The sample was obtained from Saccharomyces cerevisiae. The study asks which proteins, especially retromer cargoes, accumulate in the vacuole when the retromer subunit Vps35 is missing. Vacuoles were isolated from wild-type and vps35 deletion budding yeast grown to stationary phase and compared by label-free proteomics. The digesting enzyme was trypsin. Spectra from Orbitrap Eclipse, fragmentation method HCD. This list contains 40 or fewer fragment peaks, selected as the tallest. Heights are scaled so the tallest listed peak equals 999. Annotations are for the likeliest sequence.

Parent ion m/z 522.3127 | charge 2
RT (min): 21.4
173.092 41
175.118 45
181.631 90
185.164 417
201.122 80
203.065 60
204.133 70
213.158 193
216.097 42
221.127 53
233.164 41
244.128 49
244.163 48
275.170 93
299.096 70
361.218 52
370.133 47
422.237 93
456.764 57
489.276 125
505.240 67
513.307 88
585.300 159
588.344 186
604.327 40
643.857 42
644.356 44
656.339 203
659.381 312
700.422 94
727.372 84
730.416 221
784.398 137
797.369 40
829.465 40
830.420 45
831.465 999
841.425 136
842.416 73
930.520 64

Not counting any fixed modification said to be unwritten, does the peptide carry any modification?
None to report.

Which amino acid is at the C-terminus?
Arginine, i.e. R.

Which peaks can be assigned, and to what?
ion	m/z
y8	831.465
a2	185.164
y6	659.381
y7	730.416
b2	213.158
y5	588.344
y4	489.276
prec-H2O²⁺	513.307
int VT	201.122
y9-H2O²⁺	456.764
y3	361.218
int TAA	244.128
y1	175.118
int QS	216.097
int TA	173.092

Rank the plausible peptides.
LVTAAVQSVR
Reliability: high, 99%

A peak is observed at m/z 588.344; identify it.
You are looking at y5 at m/z 588.344, which corresponds to the last 5 residues (VQSVR), charge 1+.

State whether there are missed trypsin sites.
No missed sites.